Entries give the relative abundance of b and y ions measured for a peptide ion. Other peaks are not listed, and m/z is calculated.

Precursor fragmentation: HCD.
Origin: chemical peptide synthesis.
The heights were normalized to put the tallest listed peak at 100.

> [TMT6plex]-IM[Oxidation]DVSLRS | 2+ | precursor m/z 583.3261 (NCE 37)
262.1510 4 y2
343.2543 20 b1
375.2350 4 y3
462.2671 5 y4
490.2897 4 b2
530.8047 11 b7 2+
561.3355 100 y5
605.3166 27 b3
676.3624 13 y6
704.3850 9 b4
791.4171 16 b5
823.3978 4 y7
904.5011 6 b6

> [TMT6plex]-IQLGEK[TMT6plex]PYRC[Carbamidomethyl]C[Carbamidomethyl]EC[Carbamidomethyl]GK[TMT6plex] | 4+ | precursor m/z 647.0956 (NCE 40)
297.1676 5 y3 2+
343.2543 69 b1
376.2757 52 y1
433.2972 65 y2
471.3128 55 b2
515.3169 7 b9 3+
564.3631 100 b6 2+
584.3969 15 b3
593.3278 72 y3
599.7701 4 y7 2+
605.9738 19 y10 3+
612.8895 5 b7 2+
648.9880 3 y11 3+
665.0182 4 b12 3+
667.9952 9 y12 3+
694.4211 11 b8 2+
705.6898 7 y13 3+
722.3704 34 y4
729.8281 32 y9 2+
748.3760 32 y14 3+
770.4610 30 b5
772.4717 7 b9 2+
882.4011 20 y5
908.4570 9 y10 2+
1001.4891 18 y12 2+
1042.4318 17 y6
1058.0311 9 y13 2+
1122.0604 8 y14 2+

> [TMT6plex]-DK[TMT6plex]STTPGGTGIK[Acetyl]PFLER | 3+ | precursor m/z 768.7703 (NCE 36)
175.1190 60 y1
304.1616 10 y2
345.1971 30 b1
395.2472 22 b3 2+
417.2456 13 y3
445.7710 53 b4 2+
496.2949 70 b5 2+
564.3140 9 y4
573.3320 17 b7 2+
601.8427 15 b8 2+
652.3665 18 b9 2+
657.3643 19 y12 2+
661.3668 100 y5
680.8773 65 b10 2+
737.4193 41 b11 2+
789.4871 9 b3
822.4720 28 b12 2+
831.4723 43 y6
980.5569 12 y16 2+
991.5825 22 b5
1001.5778 29 y8
1102.6255 13 y9
1159.6470 13 y10
1216.6685 24 y11
1313.7212 76 y12
1414.7689 12 y13

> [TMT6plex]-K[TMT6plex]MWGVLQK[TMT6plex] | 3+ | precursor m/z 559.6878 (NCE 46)
294.2177 46 b1 2+
359.7379 37 b2 2+
376.2757 89 y1
452.7776 37 b3 2+
481.2883 100 b4 2+
504.3343 57 y2
530.8225 30 b5 2+
587.4281 45 b1
617.4184 47 y3
651.3939 3 b7 2+
716.4868 10 y4
718.4686 20 b2
773.5082 27 y5
959.5876 14 y6
961.5693 42 b4
1060.6378 12 b5
1090.6281 9 y7
1173.7218 4 b6

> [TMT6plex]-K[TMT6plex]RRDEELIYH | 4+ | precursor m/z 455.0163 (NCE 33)
156.0768 100 y1
300.5483 10 b3 3+
319.1401 11 y2
338.8906 9 b4 3+
372.2682 2 b2 2+
381.9048 6 b5 3+
424.9190 37 b6 3+
432.2242 1 y3
450.3188 2 b3 2+
462.6137 45 b7 3+
500.3084 47 b8 3+
507.8323 2 b4 2+
554.6628 35 b9 3+
636.8749 11 b6 2+
693.4169 18 b7 2+
749.9589 13 b8 2+
803.3934 2 y6

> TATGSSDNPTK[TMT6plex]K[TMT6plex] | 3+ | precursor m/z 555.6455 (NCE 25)
173.0921 33 b2
274.1397 11 b3
331.1612 2 b4
367.2704 4 y2 2+
376.2757 10 y1
417.7943 4 y3 2+
418.1932 3 b5
466.3207 63 y4 2+
523.3422 31 y5 2+
580.8556 26 y6 2+
620.2522 2 b7
624.3716 42 y7 2+
645.3304 1 b11 2+
667.8876 31 y8 2+
696.3984 70 y9 2+
734.2952 2 b8
746.9222 100 y10 2+
782.4408 4 y11 2+

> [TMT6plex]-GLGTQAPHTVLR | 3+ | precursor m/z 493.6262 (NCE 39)
175.1190 55 y1
287.1917 12 b1
288.2030 8 y2
313.1927 41 y5 2+
361.7190 25 y6 2+
387.2714 15 y3
397.2376 5 y7 2+
400.2757 20 b2
457.2972 59 b3
461.2669 4 y8 2+
488.3191 77 y4
496.2798 9 b8 2+
558.3448 69 b4
625.3780 52 y5
686.4034 73 b5
722.4308 100 y6
757.4406 36 b6
793.4679 16 y7
921.5265 5 y8

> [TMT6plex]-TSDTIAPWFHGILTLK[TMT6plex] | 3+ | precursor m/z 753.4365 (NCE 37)
331.2179 3 b1
376.2757 35 y1
418.2499 2 b2
489.3598 22 y2
505.8316 16 y7 2+
533.2769 20 b3
579.3658 2 y8 2+
590.4075 43 y3
634.3245 30 b4
693.3562 9 b10 2+
703.4915 46 y4
720.9319 6 y10 2+
721.8669 29 b11 2+
747.4086 39 b5
756.4504 2 y11 2+
778.4089 7 b12 2+
816.5756 17 y5
818.4457 100 b6
834.9510 3 b13 2+
863.5163 2 y13 2+
873.5970 61 y6
915.4985 6 b7
1010.6560 17 y7
1101.5778 22 b8
1157.7244 4 y8
1248.6462 16 b9
1343.8037 2 y9

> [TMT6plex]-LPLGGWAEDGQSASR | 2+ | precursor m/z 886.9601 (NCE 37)
175.1190 14 y1
262.1510 3 y2
333.1881 4 y3
343.2543 83 b1
420.2201 5 y4
440.3070 7 b2
548.2787 2 y5
553.3911 8 b3
605.3002 100 y6
610.4125 5 b4
667.4340 8 b5
715.8366 4 y14 2+
720.3271 14 y7
849.3697 7 y8
853.5134 7 b6
920.4068 11 y9
924.5505 5 b7
1053.5930 4 b8
1106.4861 5 y10
1163.5076 7 y11
1168.6200 8 b9
1220.5291 20 y12
1225.6415 2 b10
1333.6132 7 y13
1353.7001 1 b11
1430.6659 66 y14
1598.8011 2 b14

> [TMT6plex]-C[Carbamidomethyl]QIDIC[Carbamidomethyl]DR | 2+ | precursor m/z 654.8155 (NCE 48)
175.1190 100 y1
290.1459 12 y2
390.2009 45 b1
450.1765 9 y3
518.2595 47 b2
563.2606 43 y4
631.3435 9 b3
678.2875 5 y5
746.3704 48 b4
791.3716 2 y6
859.4545 1 b5
1134.5121 2 b7

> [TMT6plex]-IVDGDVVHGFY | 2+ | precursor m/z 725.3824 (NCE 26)
182.0812 3 y1
343.2543 1 b1
386.1711 2 y3
442.3227 3 b2
523.2300 45 y4
532.8005 74 b8 2+
557.3496 15 b3
561.3113 100 b9 2+
622.2984 6 y5
634.8455 69 b10 2+
721.3668 7 y6
729.3980 23 b5
828.4664 24 b6
893.4152 5 y8
927.5349 59 b7
1064.5938 3 b8

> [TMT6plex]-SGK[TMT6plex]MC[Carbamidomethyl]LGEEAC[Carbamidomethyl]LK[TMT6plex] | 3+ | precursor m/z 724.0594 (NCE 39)
317.2022 21 b1
366.2444 14 b3 2+
374.2237 3 b2
376.2757 100 y1
431.7647 24 b4 2+
489.3598 41 y2
511.7800 55 b5 2+
568.3220 24 b6 2+
596.8328 34 b7 2+
649.3904 45 y3
661.3541 69 b8 2+
720.4276 52 y4
725.8754 69 b9 2+
731.4816 7 b3
761.3939 34 b10 2+
841.4092 28 b11 2+
849.4702 31 y5
862.5221 7 b4
897.9513 10 b12 2+
927.4880 10 y12 2+
978.5128 14 y6
1022.5527 7 b5
1035.5342 31 y7
1148.6183 10 y8
1308.6489 7 y9
1321.7008 7 b8

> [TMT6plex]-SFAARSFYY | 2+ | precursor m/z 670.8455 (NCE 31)
182.0812 23 y1
317.2022 37 b1
345.1445 59 y2
381.7266 63 b5 2+
425.2426 25 b6 2+
464.2707 25 b2
492.2129 2 y3
498.7769 47 b7 2+
535.3077 45 b3
580.3085 100 b8 2+
606.3448 38 b4
735.3461 6 y5
806.3832 14 y6
877.4203 25 y7
996.5464 7 b7
1024.4886 46 y8